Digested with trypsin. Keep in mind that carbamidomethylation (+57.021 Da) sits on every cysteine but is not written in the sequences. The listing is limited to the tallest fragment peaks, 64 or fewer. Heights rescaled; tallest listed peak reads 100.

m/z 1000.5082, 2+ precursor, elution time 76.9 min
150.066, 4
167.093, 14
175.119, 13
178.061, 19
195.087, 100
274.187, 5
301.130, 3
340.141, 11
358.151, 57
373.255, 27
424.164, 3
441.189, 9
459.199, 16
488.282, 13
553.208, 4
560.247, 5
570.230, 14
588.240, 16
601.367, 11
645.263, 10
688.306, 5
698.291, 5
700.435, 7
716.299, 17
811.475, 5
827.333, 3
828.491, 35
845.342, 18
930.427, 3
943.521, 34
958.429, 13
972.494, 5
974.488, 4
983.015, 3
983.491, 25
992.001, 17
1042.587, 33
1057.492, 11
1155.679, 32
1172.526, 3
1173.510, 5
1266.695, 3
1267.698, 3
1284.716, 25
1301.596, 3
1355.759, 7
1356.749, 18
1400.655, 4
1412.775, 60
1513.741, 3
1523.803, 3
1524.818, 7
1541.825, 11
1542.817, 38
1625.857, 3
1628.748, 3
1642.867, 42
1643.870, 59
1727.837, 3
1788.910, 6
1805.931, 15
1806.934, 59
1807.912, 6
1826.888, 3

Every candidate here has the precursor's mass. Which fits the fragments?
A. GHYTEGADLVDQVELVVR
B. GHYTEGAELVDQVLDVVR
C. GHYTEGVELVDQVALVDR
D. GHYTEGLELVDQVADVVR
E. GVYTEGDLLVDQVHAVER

B
Count the b and y ions that match: 15 for A, 26 for B, 11 for C, 14 for D and 1 for E.

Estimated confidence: high, 99%
Explained peaks: 195.087: b2, 1412.775: y13, 1643.870: y15 isotope, 358.151: b3, 1642.867: y15, 828.491: y7, 943.521: y8, 1042.587: y9, 1155.679: y10, 373.255: y3, 1284.716: y11, 845.342: b8, 716.299: b7, 992.001: precursor-NH3++, 459.199: b4, 588.240: b5, 1805.931: y16, 167.093: a2, 570.230: b5-H2O, 488.282: y4, 175.119: y1, 958.429: b9, 601.367: y5, 1541.825: y14, 340.141: b3-H2O, 1057.492: b10, 645.263: b6, 441.189: b4-H2O, 1355.759: y12, 700.435: y6, 1788.910: y16-NH3, 811.475: y7-NH3, 274.187: y2, 688.306: a7, 698.291: b7-H2O, 560.247: a5, 301.130: internal HY, 1523.803: y14-H2O, 1172.526: b11, 1267.698: y11-NH3, 827.333: b8-H2O, 1266.695: y11-H2O, 930.427: a9